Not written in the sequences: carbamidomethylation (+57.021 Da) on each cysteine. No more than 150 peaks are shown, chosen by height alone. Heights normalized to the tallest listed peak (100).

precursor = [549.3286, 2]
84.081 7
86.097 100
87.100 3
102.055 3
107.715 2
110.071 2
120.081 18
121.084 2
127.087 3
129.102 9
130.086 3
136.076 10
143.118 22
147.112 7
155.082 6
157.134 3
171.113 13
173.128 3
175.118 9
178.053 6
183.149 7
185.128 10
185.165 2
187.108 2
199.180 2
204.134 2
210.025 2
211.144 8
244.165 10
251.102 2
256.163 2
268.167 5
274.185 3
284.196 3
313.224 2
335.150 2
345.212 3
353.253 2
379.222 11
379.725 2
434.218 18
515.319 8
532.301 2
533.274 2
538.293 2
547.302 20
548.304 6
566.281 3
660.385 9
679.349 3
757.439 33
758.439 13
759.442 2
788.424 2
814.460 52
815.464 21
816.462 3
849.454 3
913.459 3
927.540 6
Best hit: GLIGPLIVCR
Assignment confidence: confident, 99%
Alternative assignments: -
Modifications: only the fixed ones
Formula: C49H88N14O12S
Monoisotopic mass: 1096.6427 Da
Intensity explained: 72%
Source protein: Ceruloplasmin (CP, P00450)
Organism: Homo sapiens
Measured neutral mass: 1096.643 Da
Peak annotations:
| m/z | ion |
|---|---|
| 86.10 | imm. L/I |
| 87.10 | imm. L/I 13C |
| 127.09 | int. GP-CO |
| 143.12 | a2+ |
| 155.08 | int. GP |
| 171.11 | b2+ |
| 175.12 | y1+ |
| 183.15 | int. PL-CO |
| 211.14 | int. PL |
| 268.17 | int. IGP |
| 284.20 | b3+ |
| 335.15 | y2+ |
| 379.22 | y6++ |
| 379.73 | y6++ 13C |
| 434.22 | y3+ |
| 547.30 | y4+ |
| 548.30 | y4+ 13C |
| 660.39 | y5+ |
| 757.44 | y6+ |
| 758.44 | y6+ 13C |
| 759.44 | y6+ 13C2 |
| 814.46 | y7+ |
| 815.46 | y7+ 13C |
| 816.46 | y7+ 13C2 |
| 927.54 | y8+ |

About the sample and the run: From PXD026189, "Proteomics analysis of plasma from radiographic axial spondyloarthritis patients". Sample species: Homo sapiens. Recorded for this sample: material: depleted plasma; treatment: adalimumab; clinical group: axial spondyloarthritis, responder. Proteins were digested with trypsin. Instrument of acquisition: Q Exactive HF.